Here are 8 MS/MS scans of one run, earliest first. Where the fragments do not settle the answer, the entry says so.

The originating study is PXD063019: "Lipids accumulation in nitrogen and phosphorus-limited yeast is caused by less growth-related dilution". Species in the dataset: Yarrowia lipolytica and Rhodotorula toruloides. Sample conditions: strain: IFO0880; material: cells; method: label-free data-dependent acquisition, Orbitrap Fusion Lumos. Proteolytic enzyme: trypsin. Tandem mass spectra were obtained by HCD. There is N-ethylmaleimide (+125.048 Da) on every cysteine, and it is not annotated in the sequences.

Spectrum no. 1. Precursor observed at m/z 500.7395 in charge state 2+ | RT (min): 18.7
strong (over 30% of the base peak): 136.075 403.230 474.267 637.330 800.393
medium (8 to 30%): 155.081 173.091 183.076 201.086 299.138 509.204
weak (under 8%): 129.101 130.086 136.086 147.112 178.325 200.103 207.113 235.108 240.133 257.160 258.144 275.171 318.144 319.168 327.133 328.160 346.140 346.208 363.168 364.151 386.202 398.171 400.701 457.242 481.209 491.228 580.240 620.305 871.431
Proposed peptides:
* EAYYAGAQK	very high
Monoisotopic mass: 999.4662 Da
Precursor error: -1.7 ppm
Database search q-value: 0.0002
Ions assigned: y1-18 (129.101); y1-17 (130.086); imm(Y) (136.075); y1 (147.112); a2 (173.091); b2-18 (183.076); int AQ (200.103); b2 (201.086); int AY-28 (207.113); int AY (235.108); y2-18 (257.160); y2-17 (258.144); y2 (275.171); int YY-28 (299.138); y6(2+) (319.168); int YY (327.133); int AGAQ (328.160); b3-18 (346.140); y3 (346.208); int YAGA (363.168); b3 (364.151); y4-17 (386.202); int AYY (398.171); y7(2+) (400.701); y4 (403.230); y5-17 (457.242); y5 (474.267); b4-18 (509.204); b5-18 (580.240); y6-17 (620.305); y6 (637.330); y7 (800.393); y8 (871.431)

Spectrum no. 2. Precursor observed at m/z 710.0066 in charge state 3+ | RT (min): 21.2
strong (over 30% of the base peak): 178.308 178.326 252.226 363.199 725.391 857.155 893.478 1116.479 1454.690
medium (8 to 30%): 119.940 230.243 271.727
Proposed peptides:
* RSTAASQGM[+15.9949]DVDPAPPQQQK	low
Ions assigned: y6(2+) (363.199); y6 (725.391); y8 (893.478)

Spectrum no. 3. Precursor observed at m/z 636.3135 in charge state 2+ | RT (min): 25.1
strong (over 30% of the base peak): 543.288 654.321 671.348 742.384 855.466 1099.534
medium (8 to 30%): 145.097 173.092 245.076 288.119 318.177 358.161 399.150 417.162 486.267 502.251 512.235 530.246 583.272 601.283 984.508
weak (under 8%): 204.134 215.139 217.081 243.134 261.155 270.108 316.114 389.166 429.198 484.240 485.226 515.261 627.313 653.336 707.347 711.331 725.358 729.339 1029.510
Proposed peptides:
* TADELAQGPAGGGK	very high
Monoisotopic mass: 1270.6153 Da
Precursor error: -2.3 ppm
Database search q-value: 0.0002
Species: Rhodotorula toruloides
Ions assigned: a2 (145.097); b2 (173.092); y2 (204.134); int EL-28 (215.139); int DE-28 (217.081); int EL (243.134); int DE (245.076); y3 (261.155); b3-18 (270.108); b3 (288.119); int ADE (316.114); y4 (318.177); int DEL (358.161); a4 (389.166); b4-18 (399.150); b4 (417.162); int ADEL (429.198); y6 (486.267); a5 (502.251); b5-18 (512.235); b5 (530.246); y7 (543.288); b6-18 (583.272); b6 (601.283); precursor-18(2+) (627.313); y8-17 (654.321); y8 (671.348); b7-18 (711.331); y9-17 (725.358); b7 (729.339); y9 (742.384); y10 (855.466); y11 (984.508); y12 (1099.534)

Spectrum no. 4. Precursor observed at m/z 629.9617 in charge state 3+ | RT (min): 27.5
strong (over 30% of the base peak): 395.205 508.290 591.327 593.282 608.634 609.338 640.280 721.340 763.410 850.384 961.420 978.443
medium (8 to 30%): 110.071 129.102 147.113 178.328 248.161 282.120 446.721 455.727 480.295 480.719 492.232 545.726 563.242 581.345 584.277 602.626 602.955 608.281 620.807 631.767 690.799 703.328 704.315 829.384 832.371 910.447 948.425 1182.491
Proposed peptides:
* SGHLLTPGM[+15.9949]QEQTDETK	very high
Monoisotopic mass: 1886.8680 Da
Precursor error: -2.5 ppm
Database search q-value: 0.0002
Ions assigned: imm(H) (110.071); y1-18 (129.102); y1 (147.113); y2 (248.161); b3 (282.120); b4 (395.205); b9-18(2+) (446.721); b9(2+) (455.727); a5 (480.295); y8-18(2+) (480.719); y4 (492.232); b5 (508.290); y9(2+) (563.242); a6 (581.345); b11(2+) (584.277); b6-18 (591.327); y5 (593.282); y11-64(2+) (608.281); precursor-64(3+) (608.634); b6 (609.338); y11-17(2+) (631.767); y11(2+) (640.280); y12(2+) (690.799); y6-18 (703.328); y6-17 (704.315); y6 (721.340); b8 (763.410); y7-18 (832.371); y7 (850.384); b9 (910.447); y8-17 (961.420); y8 (978.443); y10 (1182.491)

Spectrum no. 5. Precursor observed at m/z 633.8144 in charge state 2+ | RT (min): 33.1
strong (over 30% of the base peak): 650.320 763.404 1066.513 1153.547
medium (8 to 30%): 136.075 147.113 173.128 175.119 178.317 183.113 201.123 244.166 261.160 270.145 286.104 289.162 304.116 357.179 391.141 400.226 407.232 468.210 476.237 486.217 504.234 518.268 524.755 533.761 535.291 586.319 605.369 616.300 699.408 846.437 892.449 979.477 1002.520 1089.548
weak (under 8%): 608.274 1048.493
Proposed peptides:
* LSSSEIDQM[+15.9949]IK	very high
Monoisotopic mass: 1265.6173 Da
Precursor error: -2.4 ppm
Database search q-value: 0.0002
Species: Rhodotorula toruloides
Ions assigned: y1 (147.113); a2 (173.128); b2-18 (183.113); b2 (201.123); b3-18 (270.145); int SSE-18 (286.104); int SSE (304.116); b4-18 (357.179); y3 (407.232); a5 (476.237); b5-18 (486.217); b5 (504.234); y4-17 (518.268); y9-18(2+) (524.755); y9(2+) (533.761); y4 (535.291); y5-64 (586.319); y5 (650.320); y6-64 (699.408); y6 (763.404); y7 (892.449); y8 (979.477); y9-64 (1002.520); y9-18 (1048.493); y9 (1066.513); y10-64 (1089.548); y10 (1153.547)

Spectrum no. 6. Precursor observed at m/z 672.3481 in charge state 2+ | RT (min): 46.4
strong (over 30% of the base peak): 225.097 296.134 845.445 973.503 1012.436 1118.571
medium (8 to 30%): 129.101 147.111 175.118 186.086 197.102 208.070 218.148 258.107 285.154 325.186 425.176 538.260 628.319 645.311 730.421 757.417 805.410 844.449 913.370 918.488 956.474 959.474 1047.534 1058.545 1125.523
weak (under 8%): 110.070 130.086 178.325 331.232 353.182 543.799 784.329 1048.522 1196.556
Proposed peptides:
* EGALQDGINSAIR	high
Monoisotopic mass: 1342.6841 Da
Precursor error: -1.8 ppm
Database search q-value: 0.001
Species: Rhodotorula toruloides
Ions assigned: y1 (175.118); b3 (258.107); int GIN (285.154); b4-18 (353.182); y10(2+) (543.799); y7 (730.421); y8 (845.445); y9-17 (956.474); y9 (973.503)
Looks chimeric with: SHAEIMDEVIAK, charge 2, m/z 671.84; its peaks: y1 (147.111); y2 (218.148); b2 (225.097); b3 (296.134); y3 (331.232); b4 (425.176); b5 (538.260); b7 (784.329); y7 (805.410); b8 (913.370); y8 (918.488); b9 (1012.436); y9 (1047.534); y10 (1118.571); b10 (1125.523); b11 (1196.556)

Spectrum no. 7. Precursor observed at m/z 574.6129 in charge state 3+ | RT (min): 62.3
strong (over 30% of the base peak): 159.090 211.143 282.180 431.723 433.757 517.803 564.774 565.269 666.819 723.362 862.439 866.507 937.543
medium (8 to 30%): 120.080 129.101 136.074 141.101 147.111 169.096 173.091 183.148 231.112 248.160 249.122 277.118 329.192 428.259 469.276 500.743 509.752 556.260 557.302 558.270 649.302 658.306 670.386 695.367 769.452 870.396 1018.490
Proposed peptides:
* EFLWQEGHTAFQTK	high
Monoisotopic mass: 1720.8209 Da
Precursor error: -2.3 ppm
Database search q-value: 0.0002
Ions assigned: imm(F) (120.080); y1-18 (129.101); y1 (147.111); imm(W) (159.090); y2 (248.160); a2 (249.122); b2 (277.118); y9-18(2+) (500.743); y9(2+) (509.752); b4-18 (558.270); y10-18(2+) (564.774); y10-17(2+) (565.269); y11-17(2+) (658.306); y11(2+) (666.819); y6 (695.367); y12(2+) (723.362); y9 (1018.490)

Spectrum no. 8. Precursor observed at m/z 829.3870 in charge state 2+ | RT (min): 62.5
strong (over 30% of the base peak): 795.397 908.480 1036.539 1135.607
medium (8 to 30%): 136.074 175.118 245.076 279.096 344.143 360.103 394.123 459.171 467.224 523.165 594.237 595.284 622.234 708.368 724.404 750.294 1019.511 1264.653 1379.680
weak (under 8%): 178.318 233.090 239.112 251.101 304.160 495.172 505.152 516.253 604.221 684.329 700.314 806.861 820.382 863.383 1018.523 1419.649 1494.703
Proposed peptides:
* YDDEVQISLQYER	very high
Monoisotopic mass: 1656.7631 Da
Precursor error: -2.2 ppm
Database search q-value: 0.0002
Ions assigned: imm(Y) (136.074); y1 (175.118); int DE (245.076); a2 (251.101); b2 (279.096); y2 (304.160); int DEV (344.143); int DDE (360.103); b3 (394.123); int DDEV (459.171); y3 (467.224); a4 (495.172); b4-18 (505.152); b4 (523.165); a5 (594.237); y4 (595.284); b5-18 (604.221); b5 (622.234); y5 (708.368); b6 (750.294); y6 (795.397); precursor-18(2+) (820.382); b7 (863.383); y7 (908.480); y8-18 (1018.523); y8-17 (1019.511); y8 (1036.539); y9 (1135.607); y10 (1264.653); y11 (1379.680); y12 (1494.703)